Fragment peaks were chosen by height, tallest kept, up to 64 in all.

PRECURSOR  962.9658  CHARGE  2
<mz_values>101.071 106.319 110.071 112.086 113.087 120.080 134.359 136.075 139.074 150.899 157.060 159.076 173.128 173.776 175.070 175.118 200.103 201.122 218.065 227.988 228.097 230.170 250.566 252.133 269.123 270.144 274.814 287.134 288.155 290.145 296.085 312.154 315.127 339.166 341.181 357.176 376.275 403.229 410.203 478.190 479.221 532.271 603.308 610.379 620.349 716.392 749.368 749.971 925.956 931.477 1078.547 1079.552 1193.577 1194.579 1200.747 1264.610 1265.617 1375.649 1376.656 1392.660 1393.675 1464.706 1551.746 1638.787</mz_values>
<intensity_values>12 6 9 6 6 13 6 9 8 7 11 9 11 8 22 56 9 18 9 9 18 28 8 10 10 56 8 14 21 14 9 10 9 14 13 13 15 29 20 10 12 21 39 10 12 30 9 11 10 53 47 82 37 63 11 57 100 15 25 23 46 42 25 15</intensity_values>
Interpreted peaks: 1264.61 (y11); 175.12 (y1); 270.14 (b3-H2O); 931.48 (y8); 1078.55 (y9); 603.31 (y5); 1193.58 (y10); 716.39 (y6); 403.23 (y3); 1376.66 (b14-H2O isotope); 1392.66 (y12); 175.07 (b2); 532.27 (y4); 288.16 (b3); 201.12 (int(SL)); 1375.65 (b14-H2O); 287.13 (int(SAQ)); 290.15 (y2); 357.18 (b4-H2O); 120.08 (F immonium); 101.07 (Q immonium); 157.06 (b2-H2O); 173.13 (int(SL-CO)); 478.19 (int(DFSQ)); 269.12 (int(SAQ-H2O)); 315.13 (int(QAD)); 200.10 (int(AQ)); 159.08 (int(SA)); 112.09 (R-NH3 immonium)
Assignment: SSLSSAQADFSQLAELDR 99%
Modified residues: none; Monoisotopic mass: 1923.9174 Da; Precursor mass error: -0.2 ppm; Matched intensity: 50%; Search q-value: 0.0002; Species: Felis catus; Residues the ladder does not order: S4-A6, S11-Q12

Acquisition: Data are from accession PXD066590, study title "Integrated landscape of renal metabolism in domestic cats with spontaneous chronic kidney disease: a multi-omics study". The sample was obtained from Felis catus. The sample: material: kidney cortex. Proteolytic enzyme: trypsin. Mass spectrometer used: Orbitrap Fusion Lumos.